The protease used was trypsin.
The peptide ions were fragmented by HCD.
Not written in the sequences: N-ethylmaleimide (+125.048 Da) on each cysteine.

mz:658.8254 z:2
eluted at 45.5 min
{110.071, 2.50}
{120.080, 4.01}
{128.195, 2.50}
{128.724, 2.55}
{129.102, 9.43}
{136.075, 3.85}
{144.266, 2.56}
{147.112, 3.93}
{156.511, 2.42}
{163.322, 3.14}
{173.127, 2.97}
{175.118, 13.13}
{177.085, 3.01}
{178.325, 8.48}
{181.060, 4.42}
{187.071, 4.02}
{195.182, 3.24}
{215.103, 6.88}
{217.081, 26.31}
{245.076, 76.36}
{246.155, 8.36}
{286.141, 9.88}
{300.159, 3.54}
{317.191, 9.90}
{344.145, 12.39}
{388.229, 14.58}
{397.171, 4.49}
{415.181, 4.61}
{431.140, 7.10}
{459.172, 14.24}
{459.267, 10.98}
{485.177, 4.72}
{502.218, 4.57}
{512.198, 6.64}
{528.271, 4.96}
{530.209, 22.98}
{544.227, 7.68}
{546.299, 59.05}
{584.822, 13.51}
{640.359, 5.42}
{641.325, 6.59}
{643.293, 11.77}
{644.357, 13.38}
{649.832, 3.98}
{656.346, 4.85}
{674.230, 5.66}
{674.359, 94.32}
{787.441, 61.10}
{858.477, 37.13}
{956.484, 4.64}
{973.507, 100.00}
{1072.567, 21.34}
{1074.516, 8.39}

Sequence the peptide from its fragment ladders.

Precursor m/z 658.8254 at 2+ works out to 1315.636 Da neutral mass.

y ions in order from the C-terminus, measured from water plus a proton (19.018):
y1 175.118: +156.100 = R
y2 246.155: +71.037 = A
y3 317.191: +71.036 = A
y4 388.229: +71.038 = A
y5 459.267: +71.038 = A
y6 546.299: +87.032 = S
y7 674.359: +128.060 = Q
y8 787.441: +113.082 = L/I
y9 858.477: +71.036 = A
y10 973.507: +115.030 = D
y11 1072.567: +99.060 = V
Interval from the last y ion to the full peptide (MH+): 244.08 = a gap that may be D + E, or M(+15.99) + P (this step gives no order)

b ladder from the N-terminus, baseline proton = 1.007:
b2 245.076: +244.069 = a gap that may be D + E, or M(+15.99) + P (this step gives no order)
b3 344.145: +99.069 = V
b4 459.172: +115.027 = D
b5 530.209: +71.037 = A
b6 643.293: +113.084 = L/I

Combined: [gap 244.069]VDALQSAAAAR. These steps give only the mass of each gap. Any L could be I.

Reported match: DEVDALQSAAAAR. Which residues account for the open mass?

244.069: DE, 244.070 by calculation
Whole peptide: calculated 1315.637 Da, measured 1315.636.

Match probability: 0.99
Matched peaks:
y1: 175.118
internal-DA: 187.071
internal-VD: 215.103
a2: 217.081
b2: 245.076
y2: 246.155
internal-VDA: 286.141
y3: 317.191
b3: 344.145
y4: 388.229
internal-EVDA: 415.181
b4: 459.172
y5: 459.267
a5: 502.218
b5-H2O: 512.198
b5: 530.209
y6: 546.299
b6: 643.293
y7-H2O: 656.346
y7: 674.359
y8: 787.441
y9: 858.477
y10-NH3: 956.484
y10: 973.507
y11: 1072.567